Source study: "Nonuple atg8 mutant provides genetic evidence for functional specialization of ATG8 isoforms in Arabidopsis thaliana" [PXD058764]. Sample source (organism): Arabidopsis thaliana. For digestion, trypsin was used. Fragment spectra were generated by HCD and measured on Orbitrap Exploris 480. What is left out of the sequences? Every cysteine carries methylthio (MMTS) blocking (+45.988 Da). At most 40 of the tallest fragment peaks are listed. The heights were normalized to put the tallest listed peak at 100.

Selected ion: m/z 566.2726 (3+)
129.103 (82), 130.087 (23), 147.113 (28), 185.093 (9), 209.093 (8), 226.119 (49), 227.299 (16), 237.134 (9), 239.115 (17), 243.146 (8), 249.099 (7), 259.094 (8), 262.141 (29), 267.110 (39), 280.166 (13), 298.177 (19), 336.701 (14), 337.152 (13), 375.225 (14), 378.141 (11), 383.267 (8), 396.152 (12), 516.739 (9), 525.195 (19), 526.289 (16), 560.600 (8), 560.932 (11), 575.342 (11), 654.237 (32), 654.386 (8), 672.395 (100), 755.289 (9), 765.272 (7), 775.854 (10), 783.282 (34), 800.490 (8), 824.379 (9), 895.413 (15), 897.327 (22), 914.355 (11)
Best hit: HEEEEENKPSLLDK (0.99)
Modified residues: none
Molecular formula: C71H113N19O29
Error: +0.5 ppm
Explained intensity: 81%
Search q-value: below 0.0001
Measured neutral mass: 1695.796 Da
Stretches of unproven order: H1-E2, S10-L11
Matched peaks:
672.395 → y6+
129.103 → y1-H2O+
267.110 → b2+
783.282 → b6+
654.237 → b5+
262.141 → y2+
147.113 → y1+
130.087 → y1-NH3+
897.327 → b7+
298.177 → int PSL
525.195 → b4+
239.115 → a2+
526.289 → int PSLLD
375.225 → y3+
336.701 → y6++
280.166 → int PSL-H2O
396.152 → b3+
575.342 → y5+
378.141 → b3-H2O+
560.932 → precursor-NH3+++ isotope
775.854 → b13++
755.289 → a6+
185.093 → int PS
560.600 → precursor-NH3+++
654.386 → y6-H2O+
259.094 → int EE
800.490 → y7+
243.146 → int NK
765.272 → b6-H2O+
249.099 → b2-H2O+